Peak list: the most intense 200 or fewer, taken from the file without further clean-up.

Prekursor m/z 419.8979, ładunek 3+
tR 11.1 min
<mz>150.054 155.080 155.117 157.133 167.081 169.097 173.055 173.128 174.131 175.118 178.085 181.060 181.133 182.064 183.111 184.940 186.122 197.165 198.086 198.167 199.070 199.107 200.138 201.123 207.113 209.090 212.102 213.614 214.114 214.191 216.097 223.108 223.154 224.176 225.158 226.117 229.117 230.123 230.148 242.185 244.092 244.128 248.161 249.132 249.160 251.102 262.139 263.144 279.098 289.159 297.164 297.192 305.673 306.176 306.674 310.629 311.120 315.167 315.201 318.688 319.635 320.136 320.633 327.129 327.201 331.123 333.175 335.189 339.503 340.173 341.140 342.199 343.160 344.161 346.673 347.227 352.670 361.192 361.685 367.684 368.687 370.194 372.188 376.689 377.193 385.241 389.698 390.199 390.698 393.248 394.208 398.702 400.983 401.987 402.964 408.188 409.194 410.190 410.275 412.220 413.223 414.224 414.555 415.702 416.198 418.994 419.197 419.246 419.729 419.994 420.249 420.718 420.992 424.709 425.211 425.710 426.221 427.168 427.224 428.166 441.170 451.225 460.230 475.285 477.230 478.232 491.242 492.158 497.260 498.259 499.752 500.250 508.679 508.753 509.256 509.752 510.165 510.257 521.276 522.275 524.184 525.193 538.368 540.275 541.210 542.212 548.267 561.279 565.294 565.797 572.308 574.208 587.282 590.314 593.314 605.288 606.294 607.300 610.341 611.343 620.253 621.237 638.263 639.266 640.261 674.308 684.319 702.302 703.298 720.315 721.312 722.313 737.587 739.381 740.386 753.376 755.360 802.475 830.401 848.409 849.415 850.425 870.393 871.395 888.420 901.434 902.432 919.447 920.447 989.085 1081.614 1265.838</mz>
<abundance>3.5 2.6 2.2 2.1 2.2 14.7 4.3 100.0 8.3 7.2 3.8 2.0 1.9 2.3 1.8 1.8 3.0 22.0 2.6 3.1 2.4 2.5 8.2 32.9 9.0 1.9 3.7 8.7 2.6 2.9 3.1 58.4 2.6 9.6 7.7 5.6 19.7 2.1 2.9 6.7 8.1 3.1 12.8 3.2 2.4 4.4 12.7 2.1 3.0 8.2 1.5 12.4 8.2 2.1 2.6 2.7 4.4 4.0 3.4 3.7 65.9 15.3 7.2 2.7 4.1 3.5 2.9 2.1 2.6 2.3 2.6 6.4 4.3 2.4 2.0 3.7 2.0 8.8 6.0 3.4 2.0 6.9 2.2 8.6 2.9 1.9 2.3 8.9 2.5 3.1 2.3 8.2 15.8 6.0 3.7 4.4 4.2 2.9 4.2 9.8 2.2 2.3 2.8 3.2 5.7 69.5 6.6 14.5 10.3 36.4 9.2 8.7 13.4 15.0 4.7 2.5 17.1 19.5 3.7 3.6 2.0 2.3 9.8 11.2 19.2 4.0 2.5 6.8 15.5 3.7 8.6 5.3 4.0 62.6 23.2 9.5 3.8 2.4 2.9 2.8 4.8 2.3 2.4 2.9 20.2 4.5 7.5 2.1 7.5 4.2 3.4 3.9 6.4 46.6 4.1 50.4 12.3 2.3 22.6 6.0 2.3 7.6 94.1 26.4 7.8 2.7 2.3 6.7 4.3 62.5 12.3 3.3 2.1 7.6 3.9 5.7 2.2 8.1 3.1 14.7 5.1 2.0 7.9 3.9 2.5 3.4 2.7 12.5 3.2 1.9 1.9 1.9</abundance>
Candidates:
* KLPAKDGASGADK (prob. 0.99)
Modified residues: none
Share of listed intensity explained: 30%
From protein: Histone H2B (LOC104247392, A0A1U7YEY5)
Residues: 30-42
Order not shown by the fragments: D12-K13
Peak identities:
- int. GAS-H2O, 198.086
- a_2, 214.191
- int. GAS, 216.097
- b_2-H2O, 224.176
- b_2-NH3, 225.158
- b_2, 242.185
- int. DGA, 244.092
- y_2-H2O, 244.128
- y_2, 262.139
- y_2+i, 263.144
- int. PAK, 297.192
- y_3-H2O, 315.167
- b_6-NH3^2, 318.688
- b_6^2, 327.201
- int. DGAS, 331.123
- y_3, 333.175
- y_11^3, 339.503
- y_4-H2O, 372.188
- y_4, 390.199
- b_4-NH3, 393.248
- b_4, 410.275
- int. PAKD, 412.220
- int. PAKD+i, 413.223
- prec-NH3^3, 414.224
- prec-NH3^3+i, 414.555
- y_9-H2O^2, 415.702
- y_9-NH3^2, 416.198
- y_9^2, 424.709
- y_9^2+i, 425.211
- y_9^2+2i, 425.710
- y_10-H2O^2, 451.225
- y_10^2, 460.230
- y_5, 477.230
- y_5+i, 478.232
- y_11-H2O^2, 499.752
- y_11-H2O^2+i, 500.250
- y_11^2, 508.753
- y_11^2+i, 509.256
- b_5, 538.368
- int. PAKDGA, 540.275
- y_6, 548.267
- y_12^2, 565.294
- y_12^2+i, 565.797
- y_7-H2O, 587.282
- y_7, 605.288
- y_7+i, 606.294
- y_7+2i, 607.300
- y_8-H2O, 702.302
- y_8, 720.315
- y_8+i, 721.312
- y_8+2i, 722.313
- y_9-H2O, 830.401
- y_9, 848.409
- y_9+i, 849.415
- y_9+2i, 850.425
- y_10-H2O, 901.434
- y_10-H2O+i, 902.432
- y_10, 919.447
- y_10+i, 920.447

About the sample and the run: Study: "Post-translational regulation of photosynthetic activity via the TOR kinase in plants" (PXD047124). Origin (species): Nicotiana benthamiana. Sample conditions: material: leaf. enzyme=trypsin. Measured on Q Exactive (HCD).